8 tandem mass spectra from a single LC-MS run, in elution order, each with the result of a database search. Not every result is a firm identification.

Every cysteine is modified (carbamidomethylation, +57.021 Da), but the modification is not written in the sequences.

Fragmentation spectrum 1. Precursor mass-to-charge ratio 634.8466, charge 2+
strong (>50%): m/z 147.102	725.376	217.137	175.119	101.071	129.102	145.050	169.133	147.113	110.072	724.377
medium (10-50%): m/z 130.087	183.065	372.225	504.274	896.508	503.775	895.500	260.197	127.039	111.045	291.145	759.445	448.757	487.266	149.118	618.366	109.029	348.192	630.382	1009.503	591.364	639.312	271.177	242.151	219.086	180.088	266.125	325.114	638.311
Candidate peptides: {"IMQHQIEQLK picked at isotope +1": "75%"}
Assignments: y1 at 147.11 | y2 at 260.20 | y5 at 630.38 | y7 at 895.50 | b5 at 638.31 | y1-H2O at 129.10 | y1-NH3 at 130.09 | y8-NH3++ at 503.78 | a2 at 217.14 | Imm-Q at 101.07 | Imm-H at 110.07 | y8-NH3++ isotope at 504.27 | b5 isotope at 639.31 | y7 isotope at 896.51

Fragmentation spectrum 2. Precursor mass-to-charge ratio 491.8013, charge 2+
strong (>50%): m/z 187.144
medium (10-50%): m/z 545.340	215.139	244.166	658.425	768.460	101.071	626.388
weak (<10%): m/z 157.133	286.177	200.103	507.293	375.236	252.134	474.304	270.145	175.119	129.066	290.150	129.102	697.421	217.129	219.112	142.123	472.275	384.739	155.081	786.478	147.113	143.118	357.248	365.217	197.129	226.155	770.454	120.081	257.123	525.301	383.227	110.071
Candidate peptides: {"TIAAPATLPK": "99%"}
Modifications: none
Matched intensity: 61%
Source protein: Kringle domain-containing protein (CHLRE_05g240900v5, A0A2K3DT71)
Location: 387-396
Assignments: y1 at 147.11 | y2 at 244.17 | y3 at 357.25 | y6 at 626.39 | y7 at 697.42 | y8 at 768.46 | y8++ at 384.74 | b2 at 215.14 | b3 at 286.18 | b6 at 525.30 | y1-H2O at 129.10 | y2-H2O at 226.16 | b2-H2O at 197.13 | b6-H2O at 507.29 | a2 at 187.14 | PAT-H2O internal at 252.13 | PAT internal at 270.15 | PATL internal at 383.23

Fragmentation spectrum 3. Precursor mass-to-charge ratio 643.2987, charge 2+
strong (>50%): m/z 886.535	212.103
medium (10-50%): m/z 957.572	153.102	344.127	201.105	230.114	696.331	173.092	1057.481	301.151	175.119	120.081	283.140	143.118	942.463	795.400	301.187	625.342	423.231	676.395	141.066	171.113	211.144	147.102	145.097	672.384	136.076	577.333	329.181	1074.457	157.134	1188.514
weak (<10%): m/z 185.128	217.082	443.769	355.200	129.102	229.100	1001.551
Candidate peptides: {"PMDFVGTDTFR": "99%"}
Modifications: none
Matched intensity: 26%
Source protein: Uncharacterized protein (CHLRE_17g732150v5, A8JFD9)
Location: 61-71
Assignments: y1 at 175.12 | y3 at 423.23 | y6 at 696.33 | y7 at 795.40 | y8 at 942.46 | y9 at 1057.48 | y10 at 1188.51 | b2 at 229.10 | b3 at 344.13 | a2 at 201.11 | Imm-F at 120.08

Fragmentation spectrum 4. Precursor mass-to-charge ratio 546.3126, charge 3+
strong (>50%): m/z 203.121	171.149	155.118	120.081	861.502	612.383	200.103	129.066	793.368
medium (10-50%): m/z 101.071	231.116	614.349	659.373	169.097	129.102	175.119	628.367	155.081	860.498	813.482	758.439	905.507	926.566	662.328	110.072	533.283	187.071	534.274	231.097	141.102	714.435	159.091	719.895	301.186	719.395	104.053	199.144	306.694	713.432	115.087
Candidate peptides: {"VVPAVQHFVASSLGPK picked at isotope +1": "90%"}
Modifications: none
Matched intensity: 32%
Source protein: AAA+ ATPase domain-containing protein (CHLRE_02g107050v5, A0A2K3E2P7)
Location: 3528-3543
Assignments: y3 at 301.19 | y7 at 659.37 | y8 at 758.44 | y9 at 905.51 | y14++ at 719.40 | b2 at 199.14 | y1-H2O at 129.10 | a2 at 171.15 | PAVQH internal at 533.28 | Imm-Q at 101.07 | Imm-H at 110.07 | Imm-F at 120.08 | y14++ isotope at 719.90

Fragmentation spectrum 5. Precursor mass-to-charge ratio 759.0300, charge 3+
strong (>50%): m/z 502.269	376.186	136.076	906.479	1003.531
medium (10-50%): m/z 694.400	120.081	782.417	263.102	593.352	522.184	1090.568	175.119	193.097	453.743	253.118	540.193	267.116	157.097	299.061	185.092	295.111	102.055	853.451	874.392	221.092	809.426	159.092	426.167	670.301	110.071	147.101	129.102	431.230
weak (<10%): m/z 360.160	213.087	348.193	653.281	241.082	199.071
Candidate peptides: {"QEDTTLFGYESPPDTPALHR picked at isotope +1": "90%"}
Modifications: none
Matched intensity: 62%
Source protein: Calponin-homology (CH) domain-containing protein (CHLRE_10g418150v5, A0A2K3D8Z6)
Location: 27-46
Assignments: y1 at 175.12 | y5 at 593.35 | y6 at 694.40 | y7 at 809.43 | y8 at 906.48 | y8++ at 453.74 | y9 at 1003.53 | y9++ at 502.27 | y10 at 1090.57 | b2-NH3 at 241.08 | b6-H2O at 670.30 | b8-H2O at 874.39 | SP-CO internal at 157.10 | SP internal at 185.09 | GY-CO internal at 193.10 | PD internal at 213.09 | GY internal at 221.09 | Imm-E at 102.06 | Imm-H at 110.07 | Imm-F at 120.08 | Imm-Y at 136.08

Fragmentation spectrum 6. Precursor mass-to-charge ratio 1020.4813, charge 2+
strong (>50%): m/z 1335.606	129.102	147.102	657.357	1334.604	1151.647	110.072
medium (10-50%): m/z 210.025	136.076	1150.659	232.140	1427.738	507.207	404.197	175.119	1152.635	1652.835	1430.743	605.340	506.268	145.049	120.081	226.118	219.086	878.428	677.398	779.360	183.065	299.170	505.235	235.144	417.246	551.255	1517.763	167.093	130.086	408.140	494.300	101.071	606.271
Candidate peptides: {"VYEDVVPEECVDVPYAR picked at isotope +1": "90%"}
Modifications: only the fixed ones
Matched intensity: 27%
Source protein: Heterokaryon incompatibility domain-containing protein (CHLRE_05g245500v5, A0A2K3DS71)
Location: 521-537
Assignments: y1 at 175.12 | y4 at 506.27 | y5 at 605.34 | y11 at 1334.60 | b4 at 507.21 | b5 at 606.27 | a2 at 235.14 | Imm-Y at 136.08 | y11 isotope at 1335.61

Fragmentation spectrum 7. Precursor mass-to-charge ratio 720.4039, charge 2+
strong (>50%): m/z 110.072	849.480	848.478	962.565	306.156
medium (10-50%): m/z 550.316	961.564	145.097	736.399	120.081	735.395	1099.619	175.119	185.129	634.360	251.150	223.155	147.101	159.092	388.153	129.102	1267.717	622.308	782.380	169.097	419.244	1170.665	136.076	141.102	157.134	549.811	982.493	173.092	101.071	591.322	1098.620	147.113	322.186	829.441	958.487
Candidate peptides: {"TAPAHILLWNFR picked at isotope +1": "99%"}
Modifications: none
Matched intensity: 75%
Assignments: y1 at 175.12 | y2 at 322.19 | y4 at 622.31 | y5 at 735.40 | y6 at 848.48 | y7 at 961.56 | y8 at 1098.62 | y8++ at 549.81 | b2 at 173.09 | b6 at 591.32 | a2 at 145.10 | AP-CO internal at 141.10 | AP internal at 169.10 | HI-CO internal at 223.16 | HI internal at 251.15 | PAH internal at 306.16 | Imm-H at 110.07 | Imm-F at 120.08 | Imm-W at 159.09 | y8++ isotope at 550.32 | y5 isotope at 736.40 | y6 isotope at 849.48 | y7 isotope at 962.57 | y8 isotope at 1099.62

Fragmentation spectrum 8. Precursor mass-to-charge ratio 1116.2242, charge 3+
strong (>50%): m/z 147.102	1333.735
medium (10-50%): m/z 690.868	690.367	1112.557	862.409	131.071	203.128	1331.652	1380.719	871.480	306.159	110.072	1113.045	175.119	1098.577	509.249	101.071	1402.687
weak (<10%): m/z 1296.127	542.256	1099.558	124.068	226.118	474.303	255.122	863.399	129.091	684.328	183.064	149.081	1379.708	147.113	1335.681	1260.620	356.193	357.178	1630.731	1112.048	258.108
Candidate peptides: {"AAQEAAAAAAAPQ(+0.98)PGPHVAFSSPFVSLACHVGEK picked at isotope +1": "55%"}
Assignments: y1 at 147.11 | y10 at 1099.56 | y21++ at 1112.05 | y24++ at 1260.62 | y25++ at 1296.13 | y26++ at 1331.65 | y28++ at 1402.69 | b6 at 542.26 | b8 at 684.33 | Imm-Q at 101.07 | Imm-H at 110.07 | y21++ isotope at 1112.56

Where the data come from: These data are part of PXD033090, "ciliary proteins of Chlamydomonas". The sample was taken from Chlamydomonas reinhardtii. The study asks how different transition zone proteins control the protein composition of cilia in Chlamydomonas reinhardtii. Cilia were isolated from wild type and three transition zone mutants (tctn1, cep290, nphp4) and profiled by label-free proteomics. Sample details: strain: 21gr (CC-1690, mt+); genotype: wild type; material: cilia. Proteins were subjected to digestion with trypsin. Fragmentation was carried out by HCD, with Q Exactive HF as the instrument.